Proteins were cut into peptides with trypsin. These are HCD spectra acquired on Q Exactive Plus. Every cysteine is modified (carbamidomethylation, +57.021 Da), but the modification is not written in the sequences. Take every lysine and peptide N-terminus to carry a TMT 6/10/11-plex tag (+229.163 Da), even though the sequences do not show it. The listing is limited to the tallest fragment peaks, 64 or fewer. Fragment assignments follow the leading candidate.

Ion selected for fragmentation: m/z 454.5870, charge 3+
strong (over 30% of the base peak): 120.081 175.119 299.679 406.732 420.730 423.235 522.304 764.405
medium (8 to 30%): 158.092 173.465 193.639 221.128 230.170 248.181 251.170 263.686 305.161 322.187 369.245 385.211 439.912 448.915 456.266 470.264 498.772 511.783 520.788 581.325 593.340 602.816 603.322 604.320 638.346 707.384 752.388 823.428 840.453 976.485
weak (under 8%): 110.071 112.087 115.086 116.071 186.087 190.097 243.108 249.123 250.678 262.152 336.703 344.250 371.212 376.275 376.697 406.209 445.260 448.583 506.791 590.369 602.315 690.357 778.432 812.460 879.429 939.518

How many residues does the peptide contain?
The peptide is 10 residues long.

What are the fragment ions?
y1 +R at 175.119, y2 +F at 322.187, y3 +T at 423.235, y4 +V at 522.304, y5 +A at 593.340, y6 +N at 707.384, y7 +G at 764.405, y8 +D at 879.429, y9 +P at 976.485, b1++ +R at 193.639, b3++ +PD at 299.679, b5++ +GN at 385.211, b6 +A at 840.453, b6++ at 420.730, b7 +V at 939.518, b7++ at 470.264, b8++ +T at 520.788, y1-NH3 at 158.092, y2-NH3 at 305.161, y3-NH3 at 406.209, y6-NH3 at 690.357, b3-NH3 at 581.325, b4-NH3 at 638.346, b5-NH3 at 752.388, b5-NH3++ at 376.697, b6-NH3 at 823.428, b8-H2O++ at 511.783, a6 at 812.460, parent-H2O+++ at 448.583, parent-NH3+++ at 448.915, int(NA) at 186.087, int(TF-CO) at 221.128, int(GNA) at 243.108, int(TF) at 249.123, imm. R-NH3 at 112.087, imm. F at 120.081, tag ion at 230.170

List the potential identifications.
RPDGNAVTFR [0.99]

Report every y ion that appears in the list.
y1, y2, y3, y4, y5, y6, y7, y8 and y9.